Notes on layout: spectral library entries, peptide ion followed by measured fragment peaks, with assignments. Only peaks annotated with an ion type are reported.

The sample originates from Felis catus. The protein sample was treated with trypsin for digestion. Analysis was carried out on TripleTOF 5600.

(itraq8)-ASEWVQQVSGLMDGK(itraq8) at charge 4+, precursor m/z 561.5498
1133.598 : 15 b7
1005.526 : 10 b6
850.469 : 10 y5-NH3
778.415 : 17 b4
754.413 : 17 y4
736.394 : 12 y4-H2O
623.369 : 46 y3
606.336 : 10 y3-NH3
592.328 : 100 b3
564.321 : 17 a3
508.351 : 40 y2
463.276 : 18 b2
451.311 : 50 y1
376.255 : 32 b1
P(correct): 0.99

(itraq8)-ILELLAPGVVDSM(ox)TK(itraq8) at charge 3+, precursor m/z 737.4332
1253.674 : 14 y9
1156.613 : 11 y8
957.618 : 56 b6
901.474 : 15 y5
886.587 : 62 b5
786.430 : 19 y4
773.517 : 97 b4
722.438 : 20 y4-CH4SO
660.433 : 100 b3
632.432 : 12 a3
552.371 : 33 y2
531.391 : 32 b2
468.250 : 18 int(PGVVD)
451.313 : 27 y1
418.302 : 59 b1
390.306 : 11 a1
254.150 : 38 int(PGV)
P(correct): 0.99

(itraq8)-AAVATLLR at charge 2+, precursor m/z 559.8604
1118.712 : 100 parent
831.519 : 5 b6
813.502 : 4 b6-H2O
743.472 : 24 y7
718.440 : 12 b5
700.427 : 8 b5-H2O
672.440 : 11 y6
617.392 : 8 b4
573.365 : 10 y5
546.348 : 7 b3
447.284 : 14 b2
419.295 : 3 a2
376.246 : 28 b1
348.252 : 4 a1
288.205 : 4 y2
271.175 : 8 y2-NH3
242.149 : 3 int(AVA)
175.117 : 24 y1
158.093 : 5 y1-NH3
P(correct): 0.99

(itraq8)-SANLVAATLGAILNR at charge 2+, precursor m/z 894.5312
1396.828 : 23 y14
1128.678 : 21 b9-NH3
1098.663 : 74 y11
999.601 : 100 y10
928.567 : 46 y9
886.029 : 43 parent-NH3++
860.523 : 41 b6
857.504 : 38 y8
789.470 : 28 b5
756.466 : 31 y7
690.418 : 61 b4
662.414 : 33 a4
643.382 : 22 y6
463.282 : 20 b2
272.133 : 26 y2-NH3
175.122 : 38 y1
P(correct): 0.99